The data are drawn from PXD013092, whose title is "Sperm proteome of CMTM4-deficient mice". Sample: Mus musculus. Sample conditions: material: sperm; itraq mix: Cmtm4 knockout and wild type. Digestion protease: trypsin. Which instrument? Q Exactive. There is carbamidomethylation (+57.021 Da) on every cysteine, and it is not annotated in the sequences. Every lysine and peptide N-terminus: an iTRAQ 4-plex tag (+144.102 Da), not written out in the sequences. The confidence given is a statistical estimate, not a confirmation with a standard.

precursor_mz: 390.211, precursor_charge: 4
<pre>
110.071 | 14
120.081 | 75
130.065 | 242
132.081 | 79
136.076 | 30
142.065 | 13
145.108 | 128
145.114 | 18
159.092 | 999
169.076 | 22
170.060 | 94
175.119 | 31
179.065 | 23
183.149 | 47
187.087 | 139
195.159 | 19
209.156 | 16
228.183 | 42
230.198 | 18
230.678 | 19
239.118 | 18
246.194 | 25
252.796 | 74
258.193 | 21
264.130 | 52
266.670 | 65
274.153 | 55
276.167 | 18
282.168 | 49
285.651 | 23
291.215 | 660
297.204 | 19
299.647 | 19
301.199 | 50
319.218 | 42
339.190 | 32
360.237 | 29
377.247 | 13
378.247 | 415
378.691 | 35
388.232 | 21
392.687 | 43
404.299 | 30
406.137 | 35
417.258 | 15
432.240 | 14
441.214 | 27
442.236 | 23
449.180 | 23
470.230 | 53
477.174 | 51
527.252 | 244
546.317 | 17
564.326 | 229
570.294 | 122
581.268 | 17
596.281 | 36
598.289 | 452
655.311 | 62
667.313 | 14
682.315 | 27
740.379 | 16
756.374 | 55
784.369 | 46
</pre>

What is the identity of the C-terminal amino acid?
Residue: lysine (K).

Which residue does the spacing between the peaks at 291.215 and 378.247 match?
The difference is 87.032, which corresponds to serine (S), residue mass 87.032.

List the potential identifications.
HGMGAWPIWSK (confident)

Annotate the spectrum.
imm. H 110.071, cleaved tag 145.108, imm. W 159.092, b4^2 264.130, y3-NH3^2 274.153, b1 282.168, y1 291.215, b5^2 299.647, b2 339.190, y2-H2O 360.237, y2 378.247, b6^2 392.687, b7^2 441.214, a3 442.236, b3 470.230, b4 527.252, y3-H2O 546.317, y3 564.326, a5 570.294, b5 598.289, a6 756.374, b6 784.369

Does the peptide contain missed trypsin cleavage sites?
Count: 0.

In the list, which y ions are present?
y1, y2 and y3.